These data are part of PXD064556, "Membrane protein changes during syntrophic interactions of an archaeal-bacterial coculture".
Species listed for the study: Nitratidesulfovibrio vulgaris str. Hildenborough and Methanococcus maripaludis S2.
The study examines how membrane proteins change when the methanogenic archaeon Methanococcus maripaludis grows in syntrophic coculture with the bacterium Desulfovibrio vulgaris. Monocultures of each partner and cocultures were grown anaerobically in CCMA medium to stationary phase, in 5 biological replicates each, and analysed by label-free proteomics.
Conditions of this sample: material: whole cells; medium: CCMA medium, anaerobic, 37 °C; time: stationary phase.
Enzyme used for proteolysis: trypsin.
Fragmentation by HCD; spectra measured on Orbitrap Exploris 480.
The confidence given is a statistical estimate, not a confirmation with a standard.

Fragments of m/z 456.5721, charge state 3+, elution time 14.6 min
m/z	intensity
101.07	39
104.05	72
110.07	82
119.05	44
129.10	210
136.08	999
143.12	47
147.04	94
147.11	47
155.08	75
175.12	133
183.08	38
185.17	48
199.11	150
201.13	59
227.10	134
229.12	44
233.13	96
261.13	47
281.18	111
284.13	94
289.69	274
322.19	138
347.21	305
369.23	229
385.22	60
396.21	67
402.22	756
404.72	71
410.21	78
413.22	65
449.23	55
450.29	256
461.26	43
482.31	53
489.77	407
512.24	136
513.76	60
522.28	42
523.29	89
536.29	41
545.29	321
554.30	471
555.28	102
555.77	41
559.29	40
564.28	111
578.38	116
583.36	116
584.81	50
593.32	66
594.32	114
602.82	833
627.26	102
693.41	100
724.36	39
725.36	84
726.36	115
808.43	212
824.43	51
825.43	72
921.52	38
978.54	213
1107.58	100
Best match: YPEGIDDKKFR
ID confidence: confident, 99%
Modifications: none
Chemical formula: C62H94N16O19
Monoisotopic mass: 1366.6881 Da
Error: +4.6 ppm
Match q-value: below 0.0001
Order taken from the database: none
Labelled peaks: imm. Y = 136.08, y1 = 175.12, int PE-CO = 199.11, int ID-CO = 201.13, int PE = 227.10, int ID = 229.12, a2 = 233.13, b2 = 261.13, y4-NH3^2 = 281.18, int PEG = 284.13, y4^2 = 289.69, y2 = 322.19, y5^2 = 347.21, y10^3 = 402.22, y6^2 = 404.72, y3 = 450.29, y7^2 = 461.26, y8^2 = 489.77, int PEGID = 512.24, y9-H2O^2 = 545.29, y9^2 = 554.30, y4 = 578.38, y10^2 = 602.82, int PEGIDD = 627.26, y5 = 693.41, y6 = 808.43, y7 = 921.52, y8 = 978.54, y9 = 1107.58
Probably co-isolated: QADLIVMAHHTK, 3+, precursor 455.25. Ions: y1 = 147.11, y3 = 385.22, y4 = 522.28, y5 = 593.32, y6 = 724.36